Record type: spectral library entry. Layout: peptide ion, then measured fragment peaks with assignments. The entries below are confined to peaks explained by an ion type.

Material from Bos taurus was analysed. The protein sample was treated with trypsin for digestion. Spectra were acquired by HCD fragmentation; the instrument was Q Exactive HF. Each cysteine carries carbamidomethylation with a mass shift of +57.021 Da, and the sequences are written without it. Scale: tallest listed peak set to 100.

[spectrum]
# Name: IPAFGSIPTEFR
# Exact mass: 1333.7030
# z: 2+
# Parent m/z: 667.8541
mz:120.081 ab:100 F immonium; mz:175.119 ab:51 y1;
mz:211.146 ab:20 b2; mz:649.327 ab:49 y5;
mz:906.468 ab:58 y8; mz:1053.531 ab:61 y9;
mz:1124.573 ab:47 y10; mz:1221.604 ab:21 y11
Posterior probability: 0.90